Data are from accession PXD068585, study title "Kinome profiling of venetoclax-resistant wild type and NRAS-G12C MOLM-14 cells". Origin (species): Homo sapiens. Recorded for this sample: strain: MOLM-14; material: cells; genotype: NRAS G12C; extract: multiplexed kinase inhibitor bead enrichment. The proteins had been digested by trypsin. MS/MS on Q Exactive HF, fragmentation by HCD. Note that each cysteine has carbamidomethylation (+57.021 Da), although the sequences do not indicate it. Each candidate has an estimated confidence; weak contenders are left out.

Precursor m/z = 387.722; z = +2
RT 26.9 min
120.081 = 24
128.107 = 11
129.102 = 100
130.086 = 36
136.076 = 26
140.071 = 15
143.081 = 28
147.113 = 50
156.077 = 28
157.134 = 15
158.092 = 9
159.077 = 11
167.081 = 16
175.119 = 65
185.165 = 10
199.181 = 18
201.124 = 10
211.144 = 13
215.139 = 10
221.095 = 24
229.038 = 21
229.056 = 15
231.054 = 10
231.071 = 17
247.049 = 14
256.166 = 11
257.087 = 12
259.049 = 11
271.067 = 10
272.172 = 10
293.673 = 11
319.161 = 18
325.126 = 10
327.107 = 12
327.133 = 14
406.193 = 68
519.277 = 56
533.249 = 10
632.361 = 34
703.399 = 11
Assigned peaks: y1+ at 147.113; y3+ at 319.161; y4+ at 406.193; y5+ at 519.277; y6+ at 632.361; y7+ at 703.399; b2+ at 143.081; b3+ at 256.166; y1-H2O+ at 129.102; y1-NH3+ at 130.086
Call: AAILSGDK
Confidence: 99%
Runners-up: nothing close
Molecular formula: C33H59N9O12
Intensity explained: 46%
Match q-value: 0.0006
From protein: Heat shock cognate 71 kDa protein (HSPA8, P11142)
Location: 377-384
Species: Homo sapiens